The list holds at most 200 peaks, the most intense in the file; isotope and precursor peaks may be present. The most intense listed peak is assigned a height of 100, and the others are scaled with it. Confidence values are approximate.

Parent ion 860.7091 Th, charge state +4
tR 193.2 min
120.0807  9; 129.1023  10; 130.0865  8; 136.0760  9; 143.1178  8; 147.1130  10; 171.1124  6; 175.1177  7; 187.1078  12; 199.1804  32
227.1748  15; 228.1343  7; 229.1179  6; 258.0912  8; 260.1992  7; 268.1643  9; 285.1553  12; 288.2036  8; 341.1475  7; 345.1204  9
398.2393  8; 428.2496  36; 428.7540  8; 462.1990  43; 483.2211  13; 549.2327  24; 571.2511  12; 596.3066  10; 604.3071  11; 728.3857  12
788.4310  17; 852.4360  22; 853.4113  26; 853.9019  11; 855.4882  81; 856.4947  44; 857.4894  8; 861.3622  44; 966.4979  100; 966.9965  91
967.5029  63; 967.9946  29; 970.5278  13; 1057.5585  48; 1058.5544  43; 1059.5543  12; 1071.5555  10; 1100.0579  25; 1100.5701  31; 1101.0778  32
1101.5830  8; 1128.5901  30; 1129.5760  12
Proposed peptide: IINGLDLEDKLHPGGPFDPLGLASDPDQAALLK
P(correct): 0.90
Also possible: none close
Modifications: none; Formula: C155H247N39O49; Cleavages seen: 11 of 32; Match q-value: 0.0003; Order taken from the database: N3-G4, L5-D18, P19-L20, P26-L31
Annotated peaks: 147.1130 y1 +K | 260.1992 y2 +L | 855.4882 y8 | 428.2496 y8++ | 970.5278 y9 +D | 1057.5585 y10 +S | 1128.5901 y11 +A | 227.1748 b2 +II | 398.2393 b4 +NG | 966.4979 b18++ | 1071.5555 b20++ +PL | 1100.0579 b21++ +G | 129.1023 y1-H2O | 130.0865 y1-NH3 | 199.1804 a2 | 143.1178 int GL-CO | 171.1124 int GL | 228.1343 int IN | 229.1179 int LD | 268.1643 int PLG | 285.1553 int ING | 341.1475 int PDQ | 483.2211 int PDQAA | 571.2511 int PGGPFD | 596.3066 int PDQAAL | 120.0807 imm. F | 428.7540 y8++ isotope | 856.4947 y8 isotope | 966.9965 b18++ isotope | 967.5029 b18++ 2nd isotope | 1058.5544 y10 isotope | 1059.5543 y10 2nd isotope

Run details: The protease here was trypsin. Measurements were performed with Q Exactive as the instrument.